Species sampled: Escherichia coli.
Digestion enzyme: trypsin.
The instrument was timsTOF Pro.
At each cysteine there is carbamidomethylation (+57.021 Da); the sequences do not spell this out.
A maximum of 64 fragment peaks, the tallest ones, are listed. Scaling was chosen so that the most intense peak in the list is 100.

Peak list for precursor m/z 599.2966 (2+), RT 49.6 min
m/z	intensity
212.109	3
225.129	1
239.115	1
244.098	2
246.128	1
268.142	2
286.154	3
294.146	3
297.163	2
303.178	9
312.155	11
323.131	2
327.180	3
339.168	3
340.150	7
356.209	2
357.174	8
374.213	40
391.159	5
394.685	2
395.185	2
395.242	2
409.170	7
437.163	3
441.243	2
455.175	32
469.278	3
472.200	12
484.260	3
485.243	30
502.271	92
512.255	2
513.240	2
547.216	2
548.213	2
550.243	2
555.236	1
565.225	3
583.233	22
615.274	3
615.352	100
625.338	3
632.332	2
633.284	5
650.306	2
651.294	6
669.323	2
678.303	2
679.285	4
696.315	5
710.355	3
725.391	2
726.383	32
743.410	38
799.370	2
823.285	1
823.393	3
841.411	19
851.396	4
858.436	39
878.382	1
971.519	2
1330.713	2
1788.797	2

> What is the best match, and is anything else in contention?
[Gln->pyro-Glu]-QDLDQLQAGAR
ID confidence: confident

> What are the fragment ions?
- y3, 303.178
- y4, 374.213
- y5, 502.271
- y6, 615.352
- y7, 743.410
- y8, 858.436
- y9, 971.519
- b3, 340.150
- b4, 455.175
- b5, 583.233
- b6, 696.315
- y3-NH3, 286.154
- y5-NH3, 485.243
- y7-NH3, 726.383
- y8-NH3, 841.411
- b4-H2O, 437.163
- b5-H2O, 565.225
- b6-H2O, 678.303
- b6-NH3, 679.285
- b8-NH3, 878.382
- a3, 312.155
- a5, 555.236
- LDQ internal, 357.174
- QLQA internal, 441.243
- DLDQ internal, 472.200

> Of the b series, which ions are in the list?
b3, b4, b5 and b6.

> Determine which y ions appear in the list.
y3, y4, y5, y6, y7, y8 and y9.

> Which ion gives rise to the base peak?
m/z 615.352 is assigned as y6, that is, the last 6 residues (LQAGAR), charge 1+.

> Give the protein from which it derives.
Cysteine--tRNA ligase (cysS, Q8XCT9), residues 158 to 168.